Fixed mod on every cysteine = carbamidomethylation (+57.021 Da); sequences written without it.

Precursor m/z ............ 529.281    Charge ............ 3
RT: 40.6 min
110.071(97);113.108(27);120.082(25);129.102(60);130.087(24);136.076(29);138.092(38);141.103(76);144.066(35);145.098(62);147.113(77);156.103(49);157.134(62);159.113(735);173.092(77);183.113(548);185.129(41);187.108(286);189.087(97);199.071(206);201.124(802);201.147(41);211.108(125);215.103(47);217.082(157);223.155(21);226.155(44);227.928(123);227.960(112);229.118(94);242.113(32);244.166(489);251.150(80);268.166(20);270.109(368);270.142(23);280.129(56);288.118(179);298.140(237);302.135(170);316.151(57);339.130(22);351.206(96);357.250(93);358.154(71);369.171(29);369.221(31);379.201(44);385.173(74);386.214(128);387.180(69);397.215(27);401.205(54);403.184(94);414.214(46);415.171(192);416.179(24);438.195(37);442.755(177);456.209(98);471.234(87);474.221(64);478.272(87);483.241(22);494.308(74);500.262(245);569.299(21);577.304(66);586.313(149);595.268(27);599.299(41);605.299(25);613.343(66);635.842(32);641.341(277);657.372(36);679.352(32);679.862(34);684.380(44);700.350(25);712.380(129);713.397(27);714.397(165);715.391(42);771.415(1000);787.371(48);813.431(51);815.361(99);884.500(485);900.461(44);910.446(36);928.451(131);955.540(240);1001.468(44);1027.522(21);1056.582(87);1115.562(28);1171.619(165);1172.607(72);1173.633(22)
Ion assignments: 147.11: y1 +K | 244.17: y2 +P | 357.25: y3 +L | 494.31: y4 +H | 657.37: y5 +Y | 714.40: y6 +G | 771.42: y7 +G | 386.21: y7++ | 884.50: y8 +L | 442.76: y8++ | 955.54: y9 +A | 478.27: y9++ | 1056.58: y10 +T | 1171.62: y11 +D | 586.31: y11++ | 635.84: y12++ +V | 679.35: y13++ +S | 229.12: b2 +EV | 316.15: b3 +S | 129.10: y1-H2O | 130.09: y1-NH3 | 226.16: y2-H2O | 577.30: y11-H2O++ | 211.11: b2-H2O | 298.14: b3-H2O | 397.22: b4-H2O | 201.12: a2 | 145.10: internal-TA-CO | 157.13: internal-AL-CO | 159.11: internal-VS-CO | 173.09: internal-TA | 185.13: internal-AL | 187.11: internal-VS | 189.09: internal-DT-CO | 199.07: internal-DT-H2O | 215.10: internal-VD | 217.08: internal-DT | 223.16: internal-HL-CO | 251.15: internal-HL | 270.11: internal-DTA-H2O | 288.12: internal-DTA | 302.14: internal-SVD | 358.15: internal-GYH | 401.21: internal-VSVD | 403.18: internal-SVDT | 414.21: internal-YHL | 415.17: internal-GGYH | 471.23: internal-GYHL | 110.07: imm H | 136.08: imm Y
Proposed sequence: EVSVDTALGGYHLPK 99%
Mods: none
Formula: C71H112N18O23
Calculated mass: 1584.8148 Da
Bonds covered: 13 of 14
Measured neutral mass: 1584.821 Da

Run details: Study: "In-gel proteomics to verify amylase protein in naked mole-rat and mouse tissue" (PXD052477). The study covers Mus musculus and Heterocephalus glaber. The sample: extract: in-gel tryptic digest. Proteins were digested with trypsin. The instrument was Orbitrap Exploris 480, and the fragmentation method was HCD.